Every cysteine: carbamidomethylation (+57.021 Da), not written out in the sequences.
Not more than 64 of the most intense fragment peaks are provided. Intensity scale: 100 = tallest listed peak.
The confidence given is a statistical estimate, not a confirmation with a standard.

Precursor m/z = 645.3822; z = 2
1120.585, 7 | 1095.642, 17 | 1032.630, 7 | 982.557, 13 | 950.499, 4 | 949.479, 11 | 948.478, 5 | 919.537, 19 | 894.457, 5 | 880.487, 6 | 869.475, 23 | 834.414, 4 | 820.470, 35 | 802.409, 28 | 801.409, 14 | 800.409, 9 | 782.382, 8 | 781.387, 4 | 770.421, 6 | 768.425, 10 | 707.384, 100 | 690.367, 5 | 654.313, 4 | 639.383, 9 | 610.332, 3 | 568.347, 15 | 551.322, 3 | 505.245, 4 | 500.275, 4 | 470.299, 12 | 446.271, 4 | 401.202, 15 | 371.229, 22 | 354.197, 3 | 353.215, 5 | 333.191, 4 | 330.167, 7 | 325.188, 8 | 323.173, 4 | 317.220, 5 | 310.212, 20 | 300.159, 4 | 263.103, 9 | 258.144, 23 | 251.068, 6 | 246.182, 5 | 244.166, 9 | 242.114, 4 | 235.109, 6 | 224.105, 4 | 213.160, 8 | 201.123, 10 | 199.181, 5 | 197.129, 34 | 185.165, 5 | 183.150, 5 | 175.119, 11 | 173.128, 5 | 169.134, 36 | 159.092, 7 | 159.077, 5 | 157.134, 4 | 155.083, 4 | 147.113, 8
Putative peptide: SAVLVLPPSPGPR
Match confidence: 0.99
Close rivals: none in contention
Elemental formula: C59H100N16O16; Precursor error: -0.4 ppm; Share of listed intensity explained: 39%; Backbone bonds with an ion: 7 of 12; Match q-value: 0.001; From protein: PDZ and LIM domain protein 2 (PDLIM2, Q96JY6); Protein positions: 189-201; Taxon: Homo sapiens; Neutral mass: 1288.750 Da; Specificity: one end was not made by the enzyme
Fragment ions: y7 707.384 | y8 820.470 | b3 258.144 | b4 371.229 | int VLP 310.212 | y9 919.537 | b5 470.299 | y1 175.119 | y10 1032.630 | b4-18 353.215 | b2 159.077 | int SPG 242.114 | int SPG-18 224.105 | y6 610.332 | y7(2+) 354.197

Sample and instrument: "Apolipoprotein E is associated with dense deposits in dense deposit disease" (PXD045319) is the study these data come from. The biological source of the sample is Homo sapiens. Recorded for this sample: material: laser-microdissected glomeruli (FFPE kidney biopsy); clinical group: C3 glomerulonephritis. Cleaved with trypsin.